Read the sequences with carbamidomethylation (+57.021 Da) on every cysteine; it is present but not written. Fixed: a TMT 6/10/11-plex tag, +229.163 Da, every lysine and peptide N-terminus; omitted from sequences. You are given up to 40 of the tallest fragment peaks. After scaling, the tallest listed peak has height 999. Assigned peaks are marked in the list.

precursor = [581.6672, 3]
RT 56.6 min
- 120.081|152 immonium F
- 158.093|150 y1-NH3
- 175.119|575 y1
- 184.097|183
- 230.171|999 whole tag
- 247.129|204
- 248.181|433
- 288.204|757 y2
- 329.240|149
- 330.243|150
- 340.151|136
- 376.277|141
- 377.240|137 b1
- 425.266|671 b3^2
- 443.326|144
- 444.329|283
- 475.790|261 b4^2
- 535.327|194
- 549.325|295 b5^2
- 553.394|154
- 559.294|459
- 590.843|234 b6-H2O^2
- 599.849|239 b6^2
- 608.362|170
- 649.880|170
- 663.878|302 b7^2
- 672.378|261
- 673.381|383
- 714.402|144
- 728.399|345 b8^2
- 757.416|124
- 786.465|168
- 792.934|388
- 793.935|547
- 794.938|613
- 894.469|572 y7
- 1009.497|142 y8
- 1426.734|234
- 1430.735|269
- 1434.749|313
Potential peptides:
  FKDTFTQELR | 99%
Chemical formula: C74[13C]8H129N17[15N]2O22
Mass error: +1.7 ppm
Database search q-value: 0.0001

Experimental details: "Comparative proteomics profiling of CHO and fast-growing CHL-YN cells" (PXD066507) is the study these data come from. Organism of origin: Cricetulus griseus. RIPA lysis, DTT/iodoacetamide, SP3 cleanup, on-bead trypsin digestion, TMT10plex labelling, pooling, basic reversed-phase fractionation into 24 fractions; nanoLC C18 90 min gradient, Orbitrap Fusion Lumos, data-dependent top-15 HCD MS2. Sample details: tmt channels: CHO-K1-IgG cells, CHL-YN-IgG cells, lung tissue (triplicates); fraction: 24. Protein cleavage by trypsin. MS instrument: Orbitrap Fusion Lumos | fragmentation: HCD.